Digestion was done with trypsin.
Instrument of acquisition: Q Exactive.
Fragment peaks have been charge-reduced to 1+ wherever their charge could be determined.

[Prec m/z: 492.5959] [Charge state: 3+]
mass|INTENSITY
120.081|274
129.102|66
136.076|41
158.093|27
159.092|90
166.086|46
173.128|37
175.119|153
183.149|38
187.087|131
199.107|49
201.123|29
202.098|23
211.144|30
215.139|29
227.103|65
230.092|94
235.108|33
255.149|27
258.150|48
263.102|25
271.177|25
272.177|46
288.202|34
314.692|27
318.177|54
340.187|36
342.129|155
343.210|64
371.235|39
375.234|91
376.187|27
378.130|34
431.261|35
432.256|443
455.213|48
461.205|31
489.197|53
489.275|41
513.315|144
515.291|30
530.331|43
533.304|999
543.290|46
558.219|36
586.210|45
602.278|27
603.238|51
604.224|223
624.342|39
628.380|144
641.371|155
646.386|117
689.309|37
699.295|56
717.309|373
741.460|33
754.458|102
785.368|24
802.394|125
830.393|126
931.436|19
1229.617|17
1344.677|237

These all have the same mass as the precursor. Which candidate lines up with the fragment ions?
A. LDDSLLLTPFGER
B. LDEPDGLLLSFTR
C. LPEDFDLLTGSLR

C, LPEDFDLLTGSLR. Per candidate, the matched b and y ions number 2 for A, 3 for B and 12 for C.

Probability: 99%
Explained peaks: 120.081: imm F; 158.093: y1-NH3+; 173.128: internal SL-CO; 175.119: y1+; 183.149: a2+; 199.107: internal PE-CO; 201.123: internal SL; 211.144: b2+; 215.139: internal LT; 227.103: internal PE; 235.108: internal DF-CO; 258.150: y5-H2O++; 263.102: internal DF; 271.177: y2-NH3+; 288.202: y2+; 314.692: y6-H2O++; 340.187: b3+; 342.129: internal PED; 371.235: y7-H2O++; 375.234: y3+; 376.187: internal FDL; 378.130: internal DFD; 432.256: y4+; 455.213: b4+; 489.197: internal PEDF; 515.291: y5-H2O+; 533.304: y5+; 602.278: b5+; 604.224: internal PEDFD; 628.380: y6-H2O+; 646.386: y6+; 689.309: a6+; 699.295: b6-H2O+; 717.309: b6+; 741.460: y7-H2O+; 802.394: a7+; 830.393: b7+; 1344.677: y12-H2O+